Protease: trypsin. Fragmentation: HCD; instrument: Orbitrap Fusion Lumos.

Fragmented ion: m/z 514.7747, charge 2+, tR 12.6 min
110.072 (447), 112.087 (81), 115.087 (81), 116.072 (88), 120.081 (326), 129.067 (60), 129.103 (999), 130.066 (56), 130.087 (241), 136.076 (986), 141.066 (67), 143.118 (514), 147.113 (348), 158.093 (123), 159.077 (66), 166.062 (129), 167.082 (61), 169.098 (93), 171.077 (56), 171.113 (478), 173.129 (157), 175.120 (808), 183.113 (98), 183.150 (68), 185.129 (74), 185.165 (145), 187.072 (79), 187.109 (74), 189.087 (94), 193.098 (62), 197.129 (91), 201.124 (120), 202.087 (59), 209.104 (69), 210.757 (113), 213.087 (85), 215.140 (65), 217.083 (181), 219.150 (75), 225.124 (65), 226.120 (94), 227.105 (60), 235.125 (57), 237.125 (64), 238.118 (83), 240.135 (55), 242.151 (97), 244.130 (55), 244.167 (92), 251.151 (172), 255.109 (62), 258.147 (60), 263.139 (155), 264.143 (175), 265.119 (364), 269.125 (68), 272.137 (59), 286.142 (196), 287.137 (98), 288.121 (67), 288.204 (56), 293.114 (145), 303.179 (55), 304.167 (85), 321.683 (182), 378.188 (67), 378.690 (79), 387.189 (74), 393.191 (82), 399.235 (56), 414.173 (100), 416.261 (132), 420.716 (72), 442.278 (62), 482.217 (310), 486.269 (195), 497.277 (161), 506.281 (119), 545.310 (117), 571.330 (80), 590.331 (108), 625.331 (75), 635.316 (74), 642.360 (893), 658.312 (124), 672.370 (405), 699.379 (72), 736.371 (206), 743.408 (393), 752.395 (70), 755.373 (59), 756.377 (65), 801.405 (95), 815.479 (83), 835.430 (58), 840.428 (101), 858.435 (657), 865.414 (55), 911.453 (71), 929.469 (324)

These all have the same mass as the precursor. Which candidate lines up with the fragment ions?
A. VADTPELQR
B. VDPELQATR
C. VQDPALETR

Select A (VADTPELQR). Tally of matched b and y ions: 12 for A, 2 for B and 3 for C.

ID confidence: very high
Identified fragments: 175.12 is y1, 303.18 is y2, 416.26 is y3, 545.31 is y4, 642.36 is y5, 321.68 is y5²⁺, 743.41 is y6, 858.44 is y7, 929.47 is y8, 171.11 is b2, 286.14 is b3, 387.19 is b4, 158.09 is y1-NH3, 399.24 is y3-NH3, 625.33 is y5-NH3, 840.43 is y7-H2O, 420.72 is y7-H2O²⁺, 911.45 is y8-H2O, 143.12 is a2, 258.15 is a3, 288.12 is internal ADT, 112.09 is imm(R-NH3)